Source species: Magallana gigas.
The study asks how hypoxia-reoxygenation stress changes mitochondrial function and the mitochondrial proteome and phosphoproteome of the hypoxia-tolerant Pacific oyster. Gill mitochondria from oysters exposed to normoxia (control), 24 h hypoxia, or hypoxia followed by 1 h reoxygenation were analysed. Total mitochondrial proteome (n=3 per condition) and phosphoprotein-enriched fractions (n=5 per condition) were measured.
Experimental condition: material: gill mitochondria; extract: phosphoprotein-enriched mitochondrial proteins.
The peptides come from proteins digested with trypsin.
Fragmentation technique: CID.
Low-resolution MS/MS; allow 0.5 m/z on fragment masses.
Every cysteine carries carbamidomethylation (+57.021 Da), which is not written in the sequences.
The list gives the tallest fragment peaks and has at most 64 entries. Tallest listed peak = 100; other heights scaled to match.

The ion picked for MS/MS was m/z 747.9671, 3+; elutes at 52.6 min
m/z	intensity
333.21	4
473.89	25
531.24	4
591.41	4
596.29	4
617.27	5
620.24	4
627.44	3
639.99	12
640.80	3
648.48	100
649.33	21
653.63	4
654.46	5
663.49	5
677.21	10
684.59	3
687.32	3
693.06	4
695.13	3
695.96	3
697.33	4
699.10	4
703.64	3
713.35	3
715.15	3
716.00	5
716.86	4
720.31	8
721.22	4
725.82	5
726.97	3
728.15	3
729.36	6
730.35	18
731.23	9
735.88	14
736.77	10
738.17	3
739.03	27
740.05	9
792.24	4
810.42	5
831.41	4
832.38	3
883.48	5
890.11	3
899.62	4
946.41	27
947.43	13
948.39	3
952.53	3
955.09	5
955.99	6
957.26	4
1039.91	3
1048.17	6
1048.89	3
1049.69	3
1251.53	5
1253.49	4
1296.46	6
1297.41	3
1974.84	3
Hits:
1) FRCNVDCDNDPENCIGEK, 99%
Molecular formula: C88H136N28O35S3
Calculated monoisotopic mass: 2240.8885 Da
Mass error: -4.0 ppm
Order taken from the database: R2-V5, D8-N9, N13-I15, G16-K18
Labelled peaks:
333.21  y3
473.89  y8^2+
531.24  y9^2+
591.41  b9^2+
639.99  b10-H2O^2+
648.48  b10^2+
677.21  b5
697.33  b11^2+
699.10  y17^3+
720.31  y6
721.22  y6 isotope
725.82  y12^2+
792.24  b6
831.41  y7-H2O
946.41  y8
947.43  y8 isotope
952.53  b7
1296.46  b10
1297.41  b10 isotope